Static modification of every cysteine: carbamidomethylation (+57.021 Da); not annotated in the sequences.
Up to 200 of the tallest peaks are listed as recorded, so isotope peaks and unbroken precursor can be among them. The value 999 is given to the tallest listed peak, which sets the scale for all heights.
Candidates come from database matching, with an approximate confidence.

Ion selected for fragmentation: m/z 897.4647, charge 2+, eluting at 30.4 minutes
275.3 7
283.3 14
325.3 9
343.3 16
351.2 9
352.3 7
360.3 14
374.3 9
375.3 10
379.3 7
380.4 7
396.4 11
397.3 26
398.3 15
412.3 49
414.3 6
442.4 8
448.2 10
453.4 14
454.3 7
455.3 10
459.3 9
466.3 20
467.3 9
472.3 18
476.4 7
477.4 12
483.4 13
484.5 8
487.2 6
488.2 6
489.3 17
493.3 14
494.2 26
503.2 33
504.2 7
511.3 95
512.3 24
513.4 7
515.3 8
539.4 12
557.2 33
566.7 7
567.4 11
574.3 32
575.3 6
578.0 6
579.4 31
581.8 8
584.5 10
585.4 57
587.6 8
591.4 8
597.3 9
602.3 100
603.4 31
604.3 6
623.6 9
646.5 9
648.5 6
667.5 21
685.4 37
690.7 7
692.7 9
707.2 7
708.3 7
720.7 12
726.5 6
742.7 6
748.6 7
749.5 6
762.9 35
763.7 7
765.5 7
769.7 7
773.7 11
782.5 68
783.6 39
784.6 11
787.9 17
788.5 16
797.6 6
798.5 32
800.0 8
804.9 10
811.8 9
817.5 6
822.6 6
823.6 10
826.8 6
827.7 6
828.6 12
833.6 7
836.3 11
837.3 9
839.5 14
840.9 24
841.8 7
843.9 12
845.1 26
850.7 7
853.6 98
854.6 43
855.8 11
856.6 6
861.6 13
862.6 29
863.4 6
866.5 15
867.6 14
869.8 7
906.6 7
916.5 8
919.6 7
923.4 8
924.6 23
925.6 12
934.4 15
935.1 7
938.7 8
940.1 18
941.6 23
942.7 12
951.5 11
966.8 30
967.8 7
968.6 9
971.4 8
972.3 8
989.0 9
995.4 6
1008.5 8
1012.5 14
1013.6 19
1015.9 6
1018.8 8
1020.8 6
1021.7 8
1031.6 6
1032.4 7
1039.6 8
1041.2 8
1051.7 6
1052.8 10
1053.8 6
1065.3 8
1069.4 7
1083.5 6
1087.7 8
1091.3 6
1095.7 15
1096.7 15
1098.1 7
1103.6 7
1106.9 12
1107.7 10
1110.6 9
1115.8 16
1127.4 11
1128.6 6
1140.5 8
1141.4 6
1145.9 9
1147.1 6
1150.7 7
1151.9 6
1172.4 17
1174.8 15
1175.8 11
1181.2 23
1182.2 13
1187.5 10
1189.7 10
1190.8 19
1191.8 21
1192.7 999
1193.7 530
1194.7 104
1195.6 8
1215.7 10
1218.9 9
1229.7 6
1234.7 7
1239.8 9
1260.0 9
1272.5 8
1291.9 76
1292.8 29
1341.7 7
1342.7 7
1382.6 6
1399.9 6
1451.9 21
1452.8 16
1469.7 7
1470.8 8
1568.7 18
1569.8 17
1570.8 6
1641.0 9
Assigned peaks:
667.5,y7
782.5,y8 +D
853.6,y9 +A
966.8,y10 +I
1192.7,y12 +PE
1291.9,y13 +V
503.2,b4
602.3,b5 +V
941.6,b8 +PEI
585.4,b5-NH3
574.3,a5
504.2,b4 isotope
603.4,b5 isotope
854.6,y9 isotope
942.7,b8 isotope
967.8,y10 isotope
1193.7,y12 isotope
1292.8,y13 isotope
Proposed peptides:
* DLNCVPEIADTLGAVAK(+8)	99%
PTMs: a heavy SILAC label on K17 | Calculated mass: 1792.9120 Da | Precursor mass error: +1.6 ppm | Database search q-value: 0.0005 | Precursor neutral mass: 1792.915 Da

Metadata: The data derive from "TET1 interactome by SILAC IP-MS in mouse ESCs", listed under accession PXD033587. The analysed material came from Mus musculus. Sample details: material: embryonic stem cells; silac mix: empty vector IP (light) vs Tet1 FLAG IP (heavy). Proteins were digested with trypsin. Spectra from LTQ Orbitrap Velos, fragmentation method CID. Expect fragment mass errors of up to 0.5 m/z.